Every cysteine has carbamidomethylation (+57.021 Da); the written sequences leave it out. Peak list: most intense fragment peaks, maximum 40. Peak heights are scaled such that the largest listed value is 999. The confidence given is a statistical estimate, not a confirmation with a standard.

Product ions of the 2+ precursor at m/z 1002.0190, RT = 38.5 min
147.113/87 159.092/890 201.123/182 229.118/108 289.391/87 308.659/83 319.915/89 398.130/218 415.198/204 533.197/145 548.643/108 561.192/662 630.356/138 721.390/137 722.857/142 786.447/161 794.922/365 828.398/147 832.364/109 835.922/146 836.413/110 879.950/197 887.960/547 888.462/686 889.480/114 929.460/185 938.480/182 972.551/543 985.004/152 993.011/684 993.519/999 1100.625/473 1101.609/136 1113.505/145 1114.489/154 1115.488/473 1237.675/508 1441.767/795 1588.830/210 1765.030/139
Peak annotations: 147.113 -> y1 | 630.356 -> y5 | 786.447 -> y6 | 972.551 -> y8 | 1100.625 -> y9 | 1237.675 -> y10 | 1441.767 -> y12 | 721.390 -> y12++ | 1588.830 -> y13 | 794.922 -> y13++ | 887.960 -> y14++ | 229.118 -> b2 | 415.198 -> b3 | 835.922 -> b14++ | 201.123 -> a2 | 993.011 -> precursor-H2O++ | 993.519 -> precursor-NH3++ | 159.092 -> W immonium | 888.462 -> y14++ iso1
Best candidate: EVWFGFHQSVRPSLWK (prob. 0.99)
PTMs: none | Explained intensity: 68% | Bond coverage: 10 of 15 | Observed mass: 2002.023 Da

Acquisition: The biological source of the sample is Homo sapiens. Experimental condition: run type: fraction series; strain: Hep3B; material: cells; health: hepatocellular carcinoma; method: Q Exactive, data-dependent LC-MS/MS; fraction: fraction 20. Precursors were fragmented using HCD.